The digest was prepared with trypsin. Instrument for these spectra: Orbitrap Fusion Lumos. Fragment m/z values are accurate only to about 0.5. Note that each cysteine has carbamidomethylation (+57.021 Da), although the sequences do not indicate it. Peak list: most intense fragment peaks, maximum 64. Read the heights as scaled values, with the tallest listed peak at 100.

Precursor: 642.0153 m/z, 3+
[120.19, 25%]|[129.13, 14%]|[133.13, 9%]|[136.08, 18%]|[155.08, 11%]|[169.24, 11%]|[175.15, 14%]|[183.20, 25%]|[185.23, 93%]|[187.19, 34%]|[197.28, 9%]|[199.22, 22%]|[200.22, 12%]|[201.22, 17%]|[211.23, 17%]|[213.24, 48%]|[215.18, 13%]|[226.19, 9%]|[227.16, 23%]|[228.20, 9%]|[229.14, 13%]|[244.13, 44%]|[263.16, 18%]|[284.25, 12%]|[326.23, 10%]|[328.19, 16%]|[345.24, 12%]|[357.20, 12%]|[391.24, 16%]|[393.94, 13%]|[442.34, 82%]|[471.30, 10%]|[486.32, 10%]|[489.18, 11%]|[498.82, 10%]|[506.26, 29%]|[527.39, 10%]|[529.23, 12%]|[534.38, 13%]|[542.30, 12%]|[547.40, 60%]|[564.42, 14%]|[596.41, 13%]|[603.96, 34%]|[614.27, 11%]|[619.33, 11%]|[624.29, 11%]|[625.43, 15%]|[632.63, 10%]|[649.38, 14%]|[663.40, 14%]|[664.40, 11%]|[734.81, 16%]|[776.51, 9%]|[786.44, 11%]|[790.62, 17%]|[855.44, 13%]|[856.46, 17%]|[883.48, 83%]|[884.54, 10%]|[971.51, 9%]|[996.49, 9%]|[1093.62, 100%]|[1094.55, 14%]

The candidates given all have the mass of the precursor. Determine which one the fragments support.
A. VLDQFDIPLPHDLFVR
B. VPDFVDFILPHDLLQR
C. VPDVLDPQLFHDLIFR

A

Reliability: 99%
Ion assignments: 120.19 imm(F), 175.15 y1, 185.23 a2, 211.23 y3++, 213.24 b2, 328.19 b3, 393.94 y6++, 442.34 y7++, 498.82 y8++, 534.38 y4, 547.40 y9++, 603.96 y10++, 649.38 y5, 734.81 y12++, 786.44 y6, 856.46 y14++, 883.48 y7, 884.54 y7 13C, 996.49 y8, 1093.62 y9, 1094.55 y9 13C